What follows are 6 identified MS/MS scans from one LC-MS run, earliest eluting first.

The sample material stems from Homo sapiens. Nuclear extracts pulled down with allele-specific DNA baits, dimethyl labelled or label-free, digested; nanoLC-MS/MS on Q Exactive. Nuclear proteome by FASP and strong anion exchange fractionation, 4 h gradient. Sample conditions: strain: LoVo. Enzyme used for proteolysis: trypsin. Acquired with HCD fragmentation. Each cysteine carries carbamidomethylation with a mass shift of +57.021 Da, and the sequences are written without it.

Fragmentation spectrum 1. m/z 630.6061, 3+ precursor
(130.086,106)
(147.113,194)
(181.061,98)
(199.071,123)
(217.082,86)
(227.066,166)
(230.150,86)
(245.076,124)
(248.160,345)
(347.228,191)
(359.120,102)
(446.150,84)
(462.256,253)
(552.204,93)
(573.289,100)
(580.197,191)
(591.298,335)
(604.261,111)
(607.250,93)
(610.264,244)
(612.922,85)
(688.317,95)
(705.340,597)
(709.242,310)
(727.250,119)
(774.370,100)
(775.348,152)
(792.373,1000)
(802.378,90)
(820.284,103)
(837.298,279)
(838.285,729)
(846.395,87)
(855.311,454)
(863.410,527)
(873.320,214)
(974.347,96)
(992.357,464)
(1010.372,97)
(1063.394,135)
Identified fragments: y1 at 147.113, y2 at 248.160, y3 at 347.228, y4 at 462.256, y5 at 591.298, y6 at 705.340, y7 at 792.373, y8 at 863.410, b2 at 245.076, b6 at 727.250, y1-NH3 at 130.086, y2-H2O at 230.150, y5-H2O at 573.289, y6-NH3 at 688.317, y7-NH3 at 775.348, b2-H2O at 227.066, b5-H2O at 580.197, b6-H2O at 709.242, b7-H2O at 838.285, b8-NH3 at 1010.372, a2 at 217.082, NED internal at 359.120, SNED internal at 446.150
First choice: EDTDHEEK(carb)ASNEDVTK (98%)
Mods: carbamylation on K8 | Chemical formula: C74H116N22O36

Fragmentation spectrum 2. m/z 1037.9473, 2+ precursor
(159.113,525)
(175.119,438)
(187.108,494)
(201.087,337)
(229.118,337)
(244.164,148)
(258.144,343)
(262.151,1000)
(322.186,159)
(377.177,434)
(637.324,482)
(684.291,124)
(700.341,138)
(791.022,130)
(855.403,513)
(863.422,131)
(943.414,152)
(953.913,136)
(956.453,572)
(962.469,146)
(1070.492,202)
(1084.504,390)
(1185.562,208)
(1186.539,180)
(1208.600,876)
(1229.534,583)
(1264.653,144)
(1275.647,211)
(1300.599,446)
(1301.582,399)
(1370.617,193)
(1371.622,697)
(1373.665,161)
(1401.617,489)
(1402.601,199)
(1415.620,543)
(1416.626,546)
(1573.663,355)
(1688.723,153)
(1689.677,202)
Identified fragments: y1 at 175.119, y2 at 262.151, y3 at 377.177, y5 at 637.324, y7 at 855.403, y8 at 956.453, y9 at 1084.504, y10 at 1185.562, y11 at 1300.599, y12 at 1401.617, y14 at 1573.663, y15 at 1688.723, b2 at 187.108, b3 at 258.144, a2 at 159.113, AE internal at 201.087, LD internal at 229.118
First choice: SVAEN(deam)GDTDTQTSMFLDSR (99%)
Mods: deamidation on N5 | Chemical formula: C83H131N23O37S

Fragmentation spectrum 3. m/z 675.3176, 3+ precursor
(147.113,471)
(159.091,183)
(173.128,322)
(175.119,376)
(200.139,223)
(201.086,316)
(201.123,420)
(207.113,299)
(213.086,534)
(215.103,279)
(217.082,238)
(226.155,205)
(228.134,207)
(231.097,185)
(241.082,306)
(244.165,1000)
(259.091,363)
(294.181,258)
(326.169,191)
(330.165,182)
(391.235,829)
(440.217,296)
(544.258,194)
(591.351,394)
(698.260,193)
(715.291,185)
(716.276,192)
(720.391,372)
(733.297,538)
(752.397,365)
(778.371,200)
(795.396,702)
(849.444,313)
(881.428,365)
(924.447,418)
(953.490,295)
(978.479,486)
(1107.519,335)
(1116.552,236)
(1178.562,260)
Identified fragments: y1 at 147.113, y2 at 244.165, y3 at 391.235, y5 at 591.351, y6 at 720.391, y7 at 849.444, y8 at 978.479, y9 at 1107.519, y10 at 1178.562, b6 at 733.297, y2-H2O at 226.155, y15-NH3^2+ at 881.428, b6-H2O at 715.291, b6-NH3 at 716.276, TV-CO internal at 173.128, AE internal at 201.086, TV internal at 201.123, TE-H2O internal at 213.086, TE internal at 231.097, EE-H2O internal at 241.082, EE internal at 259.091, ETV internal at 330.165
First choice: (carb)-SDKTEEIAEEEETVFPK (99%)
Mods: carbamylation on the N-terminus | Chemical formula: C86H134N20O36

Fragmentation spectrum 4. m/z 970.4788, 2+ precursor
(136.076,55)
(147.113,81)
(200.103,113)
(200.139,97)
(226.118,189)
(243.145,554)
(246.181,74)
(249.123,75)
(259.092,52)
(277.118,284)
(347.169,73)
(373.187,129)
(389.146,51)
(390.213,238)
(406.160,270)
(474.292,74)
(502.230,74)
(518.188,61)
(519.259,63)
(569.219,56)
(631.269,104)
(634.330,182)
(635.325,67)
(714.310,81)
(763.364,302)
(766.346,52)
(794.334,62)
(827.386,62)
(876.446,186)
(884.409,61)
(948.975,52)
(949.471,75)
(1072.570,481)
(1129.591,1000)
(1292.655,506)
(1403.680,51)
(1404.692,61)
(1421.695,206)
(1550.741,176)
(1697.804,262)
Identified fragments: y1 at 147.113, y2 at 246.181, y4 at 474.292, y6 at 763.364, y7 at 876.446, y9 at 1072.570, y10 at 1129.591, y11 at 1292.655, y12 at 1421.695, y13 at 1550.741, y14 at 1697.804, b2 at 243.145, b3 at 390.213, b4 at 519.259, y12-H2O at 1403.680, b2-NH3 at 226.118, b3-NH3 at 373.187, b4-NH3 at 502.230, b5-NH3 at 631.269, b6-NH3 at 794.334, FE-CO internal at 249.123, EE internal at 259.092, FE internal at 277.118, CDI internal at 389.146, FEE internal at 406.160, IECD internal at 518.188, PVIECD internal at 714.310, Y immonium at 136.076, y12-H2O iso1 at 1404.692
First choice: (carb)-AKFEEYGPVIECDIVK (98%)
Mods: carbamylation on the N-terminus | Chemical formula: C87H134N20O28S

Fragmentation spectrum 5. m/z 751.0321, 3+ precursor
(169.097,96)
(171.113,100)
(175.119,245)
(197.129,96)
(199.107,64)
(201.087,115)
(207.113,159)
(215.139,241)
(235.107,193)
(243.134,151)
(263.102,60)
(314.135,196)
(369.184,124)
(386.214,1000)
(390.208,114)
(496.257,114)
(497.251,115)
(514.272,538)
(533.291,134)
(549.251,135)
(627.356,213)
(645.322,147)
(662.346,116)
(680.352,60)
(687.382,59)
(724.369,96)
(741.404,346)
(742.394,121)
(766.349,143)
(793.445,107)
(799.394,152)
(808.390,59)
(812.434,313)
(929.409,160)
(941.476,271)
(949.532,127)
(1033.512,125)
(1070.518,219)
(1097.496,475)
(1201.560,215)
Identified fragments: y1 at 175.119, y3 at 386.214, y4 at 514.272, y5 at 627.356, y6 at 741.404, y7 at 812.434, y8 at 941.476, y9 at 1070.518, y10 at 1201.560, y3-NH3 at 369.184, y4-NH3 at 497.251, y6-NH3 at 724.369, PT-CO internal at 171.113, PT internal at 199.107, EA internal at 201.087, DF-CO internal at 235.107, DF internal at 263.102, PTD internal at 314.135, PTDFLA internal at 645.322
First choice: (carb)-FSPTDFLAKMEEANIQPNR (95%) or FSPTDFLAK(carb)MEEANIQPNR (5%)
Mods: carbamylation on the N-terminus | Chemical formula: C98H151N27O32S

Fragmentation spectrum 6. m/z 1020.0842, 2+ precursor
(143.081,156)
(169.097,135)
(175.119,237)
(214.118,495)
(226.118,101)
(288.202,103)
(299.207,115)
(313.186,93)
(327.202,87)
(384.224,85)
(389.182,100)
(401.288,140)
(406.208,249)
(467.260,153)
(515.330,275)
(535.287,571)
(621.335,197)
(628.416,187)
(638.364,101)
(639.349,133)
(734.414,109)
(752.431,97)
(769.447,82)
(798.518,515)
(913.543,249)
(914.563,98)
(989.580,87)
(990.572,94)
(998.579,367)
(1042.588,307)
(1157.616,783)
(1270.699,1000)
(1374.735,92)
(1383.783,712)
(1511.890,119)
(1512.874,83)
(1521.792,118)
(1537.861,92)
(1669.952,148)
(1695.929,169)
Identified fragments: y1 at 175.119, y2 at 288.202, y3 at 401.288, y4 at 515.330, y5 at 628.416, y7 at 798.518, y8 at 913.543, y9 at 1042.588, y10 at 1157.616, y11 at 1270.699, y12 at 1383.783, b2 at 143.081, b3 at 214.118, b4 at 327.202, b5 at 384.224, y13-NH3 at 1537.861, y15-NH3 at 1695.929, b6-H2O at 467.260, b7-H2O at 638.364, b7-NH3 at 639.349, b8-NH3 at 752.431, a4 at 299.207, AALG internal at 313.186
First choice: AAALGTK(carb)IIDEDGLLNLIR (99%)
Mods: carbamylation on K7 | Chemical formula: C89H155N25O29